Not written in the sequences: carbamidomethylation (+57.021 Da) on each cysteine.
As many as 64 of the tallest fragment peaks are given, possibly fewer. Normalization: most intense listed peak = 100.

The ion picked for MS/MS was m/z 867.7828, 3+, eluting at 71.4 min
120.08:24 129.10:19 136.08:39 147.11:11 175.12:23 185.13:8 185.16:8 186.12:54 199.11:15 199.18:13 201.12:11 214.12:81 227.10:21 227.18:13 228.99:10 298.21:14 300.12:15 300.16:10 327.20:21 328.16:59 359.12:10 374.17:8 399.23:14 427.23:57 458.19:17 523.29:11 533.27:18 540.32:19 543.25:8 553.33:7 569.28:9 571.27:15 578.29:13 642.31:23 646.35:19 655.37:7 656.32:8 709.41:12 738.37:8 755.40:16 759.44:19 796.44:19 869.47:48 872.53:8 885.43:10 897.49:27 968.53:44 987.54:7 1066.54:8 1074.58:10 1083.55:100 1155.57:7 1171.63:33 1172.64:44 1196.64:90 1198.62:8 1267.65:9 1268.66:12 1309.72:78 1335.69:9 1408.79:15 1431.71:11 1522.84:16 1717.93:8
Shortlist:
- PEFVQFHPTALYPSDILISEAAR: 0.99
Elemental formula: C121H181N29O35 | Monoisotopic mass: 2600.3275 Da | Precursor error: -0.4 ppm | Explained intensity: 22% | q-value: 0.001 | Measured neutral mass: 2600.327 Da | Specificity: one end was not made by the enzyme | Residues whose order the peaks leave open: P1-E2, V4-H7, P8-L11, S19-A22
Assignments:
120.08 24 Imm-F
129.10 19 none
136.08 39 Imm-Y
147.11 11 none
175.12 23 y1
185.13 8 none
185.16 8 none
186.12 54 none
199.11 15 a2
199.18 13 none
201.12 11 none
214.12 81 none
227.10 21 b2
227.18 13 none
228.99 10 none
298.21 14 none
300.12 15 none
300.16 10 none
327.20 21 none
328.16 59 none
359.12 10 none
374.17 8 b3
399.23 14 none
427.23 57 none
458.19 17 none
523.29 11 none
533.27 18 y5
540.32 19 none
543.25 8 none
553.33 7 none
569.28 9 none
571.27 15 none
578.29 13 none
642.31 23 none
646.35 19 y6
655.37 7 none
656.32 8 none
709.41 12 none
738.37 8 none
755.40 16 none
759.44 19 y7
796.44 19 none
869.47 48 none
872.53 8 y8
885.43 10 b7
897.49 27 none
968.53 44 none
987.54 7 y9
1066.54 8 none
1074.58 10 y10
1083.55 100 none
1155.57 7 none
1171.63 33 y11
1172.64 44 y11+i
1196.64 90 none
1198.62 8 none
1267.65 9 b11
1268.66 12 none
1309.72 78 none
1335.69 9 none
1408.79 15 none
1431.71 11 none
1522.84 16 none
1717.93 8 none

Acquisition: Sample details: organism: Metallosphaera javensis; material: whole cells; treatment: none (host monoculture). Enzyme used for proteolysis: trypsin. Instrument: Orbitrap Exploris 480 (fragmentation by HCD).